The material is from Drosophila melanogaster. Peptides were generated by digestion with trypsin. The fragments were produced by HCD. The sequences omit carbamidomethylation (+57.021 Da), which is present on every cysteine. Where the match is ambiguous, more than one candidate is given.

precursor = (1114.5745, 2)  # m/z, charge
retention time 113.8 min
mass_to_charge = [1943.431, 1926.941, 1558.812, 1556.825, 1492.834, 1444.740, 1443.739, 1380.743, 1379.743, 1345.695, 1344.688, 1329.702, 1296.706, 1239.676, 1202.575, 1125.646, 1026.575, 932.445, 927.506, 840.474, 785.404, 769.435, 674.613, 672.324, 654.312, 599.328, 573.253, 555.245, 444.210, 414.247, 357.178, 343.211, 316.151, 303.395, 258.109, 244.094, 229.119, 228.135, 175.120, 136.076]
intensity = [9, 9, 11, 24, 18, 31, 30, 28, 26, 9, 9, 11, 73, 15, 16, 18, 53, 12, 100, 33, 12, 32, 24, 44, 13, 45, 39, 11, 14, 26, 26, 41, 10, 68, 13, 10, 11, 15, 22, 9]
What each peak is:
- y1, 175.120
- int. VQ, 228.135
- int. EV, 229.119
- int. QE, 258.109
- b3, 316.151
- y3, 343.211
- int. VQE, 357.178
- y4, 414.247
- b4, 444.210
- b5-H2O, 555.245
- b5, 573.253
- y6, 599.328
- b6-H2O, 654.312
- b6, 672.324
- y8, 769.435
- b7, 785.404
- y9, 840.474
- y10, 927.506
- b8, 932.445
- y11, 1026.575
- y12, 1125.646
- b11, 1202.575
- y13, 1239.676
- y14, 1296.706
- y15-CH4SO, 1379.743
- y15-CH4SO isotope, 1380.743
- y15, 1443.739
- y15 isotope, 1444.740
- y16-CH4SO, 1492.834
- y16, 1556.825
What it could be:
- TDVQEVIM[Oxidation]GNVVSAGLGQAPAR: very high, 99%
Mods: oxidation on M8; Elemental formula: C93H158N28O33S; Theoretical neutral mass: 2227.1267 Da; Mass error: +3.5 ppm; Cleavages seen: 16 of 21; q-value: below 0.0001